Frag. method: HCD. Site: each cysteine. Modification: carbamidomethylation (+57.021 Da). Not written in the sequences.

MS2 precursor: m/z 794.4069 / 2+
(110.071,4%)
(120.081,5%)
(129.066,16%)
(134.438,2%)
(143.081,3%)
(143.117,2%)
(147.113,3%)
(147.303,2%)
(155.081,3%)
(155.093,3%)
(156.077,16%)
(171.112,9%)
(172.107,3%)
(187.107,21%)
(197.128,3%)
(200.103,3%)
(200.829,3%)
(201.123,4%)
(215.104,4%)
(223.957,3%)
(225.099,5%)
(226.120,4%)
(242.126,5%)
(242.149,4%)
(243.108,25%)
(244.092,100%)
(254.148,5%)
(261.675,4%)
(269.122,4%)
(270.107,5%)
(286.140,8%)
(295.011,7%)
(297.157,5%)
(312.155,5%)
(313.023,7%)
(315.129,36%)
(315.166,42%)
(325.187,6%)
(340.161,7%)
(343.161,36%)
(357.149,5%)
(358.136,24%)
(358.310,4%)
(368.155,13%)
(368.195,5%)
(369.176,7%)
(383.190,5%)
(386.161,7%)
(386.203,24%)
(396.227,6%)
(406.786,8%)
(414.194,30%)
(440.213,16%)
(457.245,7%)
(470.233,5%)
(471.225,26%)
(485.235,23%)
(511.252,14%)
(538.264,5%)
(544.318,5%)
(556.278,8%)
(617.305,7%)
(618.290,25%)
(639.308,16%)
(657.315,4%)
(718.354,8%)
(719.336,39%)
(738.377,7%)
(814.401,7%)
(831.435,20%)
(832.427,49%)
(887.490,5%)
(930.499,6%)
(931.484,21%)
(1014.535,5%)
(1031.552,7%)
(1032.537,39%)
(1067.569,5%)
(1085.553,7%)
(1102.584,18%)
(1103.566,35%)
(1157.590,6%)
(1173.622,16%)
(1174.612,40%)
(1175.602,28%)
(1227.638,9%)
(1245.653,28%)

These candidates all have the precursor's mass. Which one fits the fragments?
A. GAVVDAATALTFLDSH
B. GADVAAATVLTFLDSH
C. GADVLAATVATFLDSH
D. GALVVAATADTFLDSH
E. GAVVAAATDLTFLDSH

B, i.e. GADVAAATVLTFLDSH. Matched ions (b and y): 8 for A, 19 for B, 10 for C, 8 for D and 8 for E.

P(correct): 99%
What each peak is:
110.071: immonium H
120.081: immonium F
129.066: b2
143.081: int AA
143.117: int VA-CO
156.077: y1
171.112: int VA
187.107: int DV-CO
201.123: int TV
215.104: int DV
225.099: y2-H2O
242.149: int VAA
243.108: y2
244.092: b3
286.140: int ADV
315.166: a4
343.161: b4
358.136: y3
386.203: a5
414.194: b5
457.245: y8-H2O^2+
471.225: y4
485.235: b6
538.264: b7-H2O
556.278: b7
618.290: y5
639.308: b8-H2O
657.315: b8
719.336: y6
738.377: b9-H2O
814.401: y7-H2O
832.427: y7
931.484: y8
1014.535: y9-H2O
1032.537: y9
1085.553: y10-H2O
1103.566: y10
1174.612: y11
1227.638: y12-H2O
1245.653: y12